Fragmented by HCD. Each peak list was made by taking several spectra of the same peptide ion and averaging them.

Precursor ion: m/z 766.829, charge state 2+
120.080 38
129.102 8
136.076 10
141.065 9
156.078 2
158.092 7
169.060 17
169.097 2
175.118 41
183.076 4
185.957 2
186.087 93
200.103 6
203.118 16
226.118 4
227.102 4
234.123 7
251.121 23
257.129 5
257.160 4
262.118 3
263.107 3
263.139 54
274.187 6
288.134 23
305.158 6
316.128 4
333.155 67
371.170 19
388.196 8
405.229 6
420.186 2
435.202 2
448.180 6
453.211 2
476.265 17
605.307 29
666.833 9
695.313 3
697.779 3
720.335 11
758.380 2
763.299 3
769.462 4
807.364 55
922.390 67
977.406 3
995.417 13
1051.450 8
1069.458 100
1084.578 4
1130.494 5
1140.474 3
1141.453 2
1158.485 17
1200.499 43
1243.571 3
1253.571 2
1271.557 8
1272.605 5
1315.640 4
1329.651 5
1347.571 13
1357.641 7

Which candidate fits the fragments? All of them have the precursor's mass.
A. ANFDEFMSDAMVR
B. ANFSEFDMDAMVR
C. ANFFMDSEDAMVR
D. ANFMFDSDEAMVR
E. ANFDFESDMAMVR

D, sequence ANFMFDSDEAMVR.

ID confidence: firm
Explained peaks: 120.080 Imm-F, 158.092 a2, 169.060 b2-NH3, 175.118 y1, 186.087 b2, 234.123 internal-NF-CO, 257.160 y2-NH3, 262.118 internal-NF, 274.187 y2, 305.158 a3, 316.128 b3-NH3, 333.155 b3, 388.196 y3-NH3, 405.229 y3, 476.265 y4, 605.307 y5, 720.335 y6, 807.364 y7, 922.390 y8, 1051.450 y9-H2O, 1069.458 y9, 1200.499 y10, 1347.571 y11